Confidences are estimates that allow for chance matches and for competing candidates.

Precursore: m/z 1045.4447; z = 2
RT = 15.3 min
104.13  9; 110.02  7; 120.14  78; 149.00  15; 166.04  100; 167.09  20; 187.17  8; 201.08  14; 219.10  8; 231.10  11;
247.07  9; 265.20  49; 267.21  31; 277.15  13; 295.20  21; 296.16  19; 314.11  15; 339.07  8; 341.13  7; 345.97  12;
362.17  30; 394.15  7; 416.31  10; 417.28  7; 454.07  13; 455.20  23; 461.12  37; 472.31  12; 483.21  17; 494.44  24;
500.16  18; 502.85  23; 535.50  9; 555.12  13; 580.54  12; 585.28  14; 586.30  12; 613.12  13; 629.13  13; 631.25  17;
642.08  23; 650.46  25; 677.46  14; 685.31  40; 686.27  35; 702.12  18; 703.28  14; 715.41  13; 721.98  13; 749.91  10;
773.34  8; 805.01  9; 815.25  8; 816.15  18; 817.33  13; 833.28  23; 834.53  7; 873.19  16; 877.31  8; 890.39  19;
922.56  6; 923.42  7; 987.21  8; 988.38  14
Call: QSFHMAMGNPSEFFVDVM(+15.99)
Conf.: secure
PTMs: oxidation on M18
Mass error: +0.2 ppm
Intensity explained: 41%
Cleavages seen: 8 of 17
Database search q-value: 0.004
Labelled peaks:
104.13  9 <immonium M>; 110.02  7 <immonium H>; 120.14  78 <immonium F>; 149.00  15 <unknown>; 166.04  100 <y1>; 167.09  20 <unknown>; 187.17  8 <unknown>; 201.08  14 <unknown>; 219.10  8 <unknown>; 231.10  11 <unknown>;
247.07  9 <y2-H2O>; 265.20  49 <y2>; 267.21  31 <unknown>; 277.15  13 <unknown>; 295.20  21 <unknown>; 296.16  19 <unknown>; 314.11  15 <unknown>; 339.07  8 <unknown>; 341.13  7 <unknown>; 345.97  12 <unknown>;
362.17  30 <y3-H2O>; 394.15  7 <unknown>; 416.31  10 <unknown>; 417.28  7 <unknown>; 454.07  13 <unknown>; 455.20  23 <unknown>; 461.12  37 <unknown>; 472.31  12 <a4>; 483.21  17 <b4-NH3>; 494.44  24 <unknown>;
500.16  18 <b4>; 502.85  23 <b9++>; 535.50  9 <unknown>; 555.12  13 <unknown>; 580.54  12 <unknown>; 585.28  14 <unknown>; 586.30  12 <unknown>; 613.12  13 <unknown>; 629.13  13 <unknown>; 631.25  17 <b5>;
642.08  23 <unknown>; 650.46  25 <unknown>; 677.46  14 <unknown>; 685.31  40 <b6-NH3>; 686.27  35 <unknown>; 702.12  18 <unknown>; 703.28  14 <unknown>; 715.41  13 <unknown>; 721.98  13 <unknown>; 749.91  10 <unknown>;
773.34  8 <y6>; 805.01  9 <unknown>; 815.25  8 <b7-H2O>; 816.15  18 <unknown>; 817.33  13 <unknown>; 833.28  23 <b7>; 834.53  7 <unknown>; 873.19  16 <unknown>; 877.31  8 <unknown>; 890.39  19 <b8>;
922.56  6 <unknown>; 923.42  7 <unknown>; 987.21  8 <unknown>; 988.38  14 <unknown>

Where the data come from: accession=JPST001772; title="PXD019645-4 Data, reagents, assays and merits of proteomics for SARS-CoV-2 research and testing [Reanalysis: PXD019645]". Spectral libraries for DIA and PRM assays of viral proteins were also generated. Peptides were produced with trypsin as the protease. Which instrument? Orbitrap Fusion Lumos. Fragment tolerance: 0.5 m/z.